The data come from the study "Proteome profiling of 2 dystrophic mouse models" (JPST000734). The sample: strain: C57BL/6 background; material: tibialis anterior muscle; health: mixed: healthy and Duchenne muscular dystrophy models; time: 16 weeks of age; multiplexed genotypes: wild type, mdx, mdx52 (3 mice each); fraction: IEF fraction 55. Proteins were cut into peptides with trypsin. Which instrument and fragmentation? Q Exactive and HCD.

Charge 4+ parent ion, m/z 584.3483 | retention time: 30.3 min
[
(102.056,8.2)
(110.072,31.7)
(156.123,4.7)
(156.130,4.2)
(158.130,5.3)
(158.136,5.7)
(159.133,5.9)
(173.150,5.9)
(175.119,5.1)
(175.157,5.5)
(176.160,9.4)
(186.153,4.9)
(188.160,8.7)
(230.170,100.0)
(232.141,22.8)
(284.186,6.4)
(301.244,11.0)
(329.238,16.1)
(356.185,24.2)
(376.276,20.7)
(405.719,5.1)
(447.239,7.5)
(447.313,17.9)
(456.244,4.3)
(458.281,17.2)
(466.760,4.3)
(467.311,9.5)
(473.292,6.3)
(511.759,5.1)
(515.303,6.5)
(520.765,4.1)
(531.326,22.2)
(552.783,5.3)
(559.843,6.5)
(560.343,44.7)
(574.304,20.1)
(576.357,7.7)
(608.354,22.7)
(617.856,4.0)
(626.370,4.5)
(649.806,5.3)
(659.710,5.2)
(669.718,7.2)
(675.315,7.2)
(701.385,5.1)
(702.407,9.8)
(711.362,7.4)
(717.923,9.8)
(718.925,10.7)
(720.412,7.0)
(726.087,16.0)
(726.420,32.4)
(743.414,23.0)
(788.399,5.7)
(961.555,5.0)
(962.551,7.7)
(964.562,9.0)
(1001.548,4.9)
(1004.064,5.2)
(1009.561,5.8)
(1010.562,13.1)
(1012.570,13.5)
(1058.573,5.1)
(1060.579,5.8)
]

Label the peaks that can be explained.
y1 +K[+229.1629]: 376.276
y2 +A: 447.313
y3 +E: 576.357
y4++ +K[+229.1629]: 467.311
y6++ +GE: 560.343
y7++ +D: 617.856
y8+++ +K[+229.1629]: 531.326
y11+++ +GLD: 626.370
b1 +[+229.1629]-V: 329.238
b2 +E: 458.281
b3 +G: 515.303
b5 +LD: 743.414
b7++ +K[+229.1629]D: 608.354
b9++ +GE: 701.385
a1: 301.244
immonium E: 102.056
whole tag: 230.170

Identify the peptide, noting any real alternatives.
[+229.1629]-VEGLDK[+229.1629]DGEK[+229.1629]EAK[+229.1629], very high, 99%

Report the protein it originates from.
Alpha-2-macroglobulin receptor-associated protein (Lrpap1, P55302), residues 101 to 113.